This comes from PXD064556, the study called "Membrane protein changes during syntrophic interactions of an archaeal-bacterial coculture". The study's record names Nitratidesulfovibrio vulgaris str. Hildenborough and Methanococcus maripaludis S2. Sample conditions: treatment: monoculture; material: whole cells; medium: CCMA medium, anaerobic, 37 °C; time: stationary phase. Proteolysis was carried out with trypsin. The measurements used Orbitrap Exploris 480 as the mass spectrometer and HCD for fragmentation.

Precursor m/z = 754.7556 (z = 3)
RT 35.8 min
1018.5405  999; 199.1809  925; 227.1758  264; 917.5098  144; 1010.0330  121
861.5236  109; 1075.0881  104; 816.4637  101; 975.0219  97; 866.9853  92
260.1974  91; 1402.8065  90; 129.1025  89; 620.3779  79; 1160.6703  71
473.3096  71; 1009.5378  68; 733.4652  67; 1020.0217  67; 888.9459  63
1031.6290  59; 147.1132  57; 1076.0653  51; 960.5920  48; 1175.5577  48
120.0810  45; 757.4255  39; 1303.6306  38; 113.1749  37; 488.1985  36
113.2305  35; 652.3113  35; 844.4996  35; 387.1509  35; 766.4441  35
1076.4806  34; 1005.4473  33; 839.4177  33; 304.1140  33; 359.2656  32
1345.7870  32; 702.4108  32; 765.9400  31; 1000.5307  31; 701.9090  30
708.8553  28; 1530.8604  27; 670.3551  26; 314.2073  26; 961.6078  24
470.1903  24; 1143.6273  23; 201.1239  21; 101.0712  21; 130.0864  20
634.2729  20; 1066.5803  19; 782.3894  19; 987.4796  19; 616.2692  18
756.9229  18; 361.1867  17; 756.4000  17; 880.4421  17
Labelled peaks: [(147.1132, "y1"), (260.1974, "y2"), (359.2656, "y3"), (473.3096, "y4"), (620.3779, "y5"), (733.4652, "y6"), (861.5236, "y7"), (960.5920, "y8"), (1031.6290, "y9"), (1160.6703, "y10"), (1345.7870, "y12"), (1402.8065, "y13"), (701.9090, "y13^2+"), (1530.8604, "y14"), (765.9400, "y14^2+"), (816.4637, "y15^2+"), (866.9853, "y16^2+"), (917.5098, "y17^2+"), (975.0219, "y18^2+"), (1018.5405, "y19^2+"), (1075.0881, "y20^2+"), (227.1758, "b2"), (314.2073, "b3"), (129.1025, "y1-H2O"), (130.0864, "y1-NH3"), (844.4996, "y7-NH3"), (757.4255, "y14-NH3^2+"), (1009.5378, "y19-H2O^2+"), (1010.0330, "y19-NH3^2+"), (199.1809, "a2"), (201.1239, "int IS"), (304.1140, "int SDT"), (361.1867, "int FNV"), (101.0712, "imm. Q"), (120.0810, "imm. F"), (702.4108, "y13^2+ 13C"), (766.4441, "y14^2+ 13C")]
Sequence: LISDTTTQGGKEAVQLFNVLK - 99%
PTMs: none | Elemental formula: C100H168N26O33 | Monoisotopic mass: 2261.2267 Da | Precursor error: +8.1 ppm | Bonds covered: 19 of 20 | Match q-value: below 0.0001